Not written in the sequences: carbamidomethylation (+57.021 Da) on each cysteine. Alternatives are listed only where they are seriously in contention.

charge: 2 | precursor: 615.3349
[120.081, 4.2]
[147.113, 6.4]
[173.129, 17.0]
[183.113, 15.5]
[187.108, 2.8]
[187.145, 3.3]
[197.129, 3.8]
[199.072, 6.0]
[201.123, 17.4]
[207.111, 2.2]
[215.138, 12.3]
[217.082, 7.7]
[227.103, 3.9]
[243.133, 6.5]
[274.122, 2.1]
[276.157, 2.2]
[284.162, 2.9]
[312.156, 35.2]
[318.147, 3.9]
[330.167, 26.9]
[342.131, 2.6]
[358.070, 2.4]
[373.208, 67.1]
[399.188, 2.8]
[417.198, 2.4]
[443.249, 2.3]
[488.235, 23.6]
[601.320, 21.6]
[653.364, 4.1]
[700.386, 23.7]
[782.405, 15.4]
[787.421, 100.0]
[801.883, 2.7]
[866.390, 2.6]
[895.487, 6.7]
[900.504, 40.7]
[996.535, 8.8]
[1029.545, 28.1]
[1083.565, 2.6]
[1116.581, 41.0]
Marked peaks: 147.11 y1+, 173.13 a2+, 183.11 b2-H2O+, 187.11 int(SV), 199.07 int(SE-H2O), 201.12 b2+, 215.14 int(EI-CO), 217.08 int(SE), 227.10 int(PE), 243.13 int(EI), 276.16 y2+, 312.16 b3-H2O+, 330.17 b3+, 342.13 int(DPE), 373.21 y3+, 417.20 int(SEIS), 443.25 b4+, 488.24 y4+, 601.32 y5+, 700.39 y6+, 787.42 y7+, 900.50 y8+, 1029.55 y9+, 1083.57 b10+, 1116.58 y10+
Hits:
1) LSEISVIDPEK (99%)
Elemental formula: C54H92N12O20
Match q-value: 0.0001
Neutral mass: 1228.655 Da

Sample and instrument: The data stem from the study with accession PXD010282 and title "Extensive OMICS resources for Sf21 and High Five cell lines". Species listed for the study: Spodoptera frugiperda and Trichoplusia ni. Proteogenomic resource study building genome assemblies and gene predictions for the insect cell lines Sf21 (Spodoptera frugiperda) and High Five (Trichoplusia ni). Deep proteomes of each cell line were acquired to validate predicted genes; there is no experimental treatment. Sample conditions: strain: High Five; material: cells; extract: tryptic peptides, high pH reversed-phase prefractionated; method: MaxQuant Andromeda peak list, HCD FTMS. Enzymatic digestion was performed using trypsin. Fragment m/z values are singly charged equivalents where a charge could be assigned, and as recorded otherwise.